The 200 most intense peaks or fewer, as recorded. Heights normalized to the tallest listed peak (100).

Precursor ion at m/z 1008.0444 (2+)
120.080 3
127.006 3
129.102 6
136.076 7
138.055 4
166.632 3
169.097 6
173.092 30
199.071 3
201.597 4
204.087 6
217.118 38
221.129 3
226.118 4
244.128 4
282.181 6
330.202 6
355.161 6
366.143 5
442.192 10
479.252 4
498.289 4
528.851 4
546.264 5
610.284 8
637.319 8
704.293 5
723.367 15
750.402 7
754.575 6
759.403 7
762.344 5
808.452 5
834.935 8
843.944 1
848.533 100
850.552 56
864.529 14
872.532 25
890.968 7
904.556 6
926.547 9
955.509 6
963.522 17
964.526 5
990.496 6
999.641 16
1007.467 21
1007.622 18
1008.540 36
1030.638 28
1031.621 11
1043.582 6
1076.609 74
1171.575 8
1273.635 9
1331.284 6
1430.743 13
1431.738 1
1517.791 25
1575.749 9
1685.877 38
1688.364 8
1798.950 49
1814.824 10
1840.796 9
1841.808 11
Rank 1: GPSSLAVHTILPQESPALPT
Reliability: strong, 90%
Molecular formula: C90H147N23O29
Theoretical neutral mass: 2014.0735 Da
Bond coverage: 6 of 19
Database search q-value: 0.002
Protein: Neurogenic locus notch homolog protein 1 (NOTCH1, P46531)
Protein positions: 2447-2466
Taxon: Homo sapiens
Precursor neutral mass: 2014.074 Da
Order not shown by the fragments: G1-I10, P12-E14, P16-A17, P19-T20
Matched peaks:
y2 217.118
internal PAL 282.181
y3 330.202
internal PQE 355.161
internal PQES 442.192
y5 498.289
internal PQESPA 610.284
b15-18(2+) 750.402
b15(2+) 759.403
b17-17(2+) 834.935
b18-18(2+) 890.968
b10 963.522
b10 M+1 964.526
b11 1076.609
b14 1430.743
b14 M+1 1431.738
b15 1517.791
b17 1685.877
b18 1798.950

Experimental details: Species of origin: Homo sapiens. Conditions of this sample: strain: C1R.B*07:02; material: B-lymphoblastoid cells; genotype: transfected with HLA-B*07:02; treatment: uninfected; extract: HLA class I peptides immunopurified with W6/32 antibody; fraction: pool 3. Measurement was carried out with no protease digestion. The data come from Q Exactive.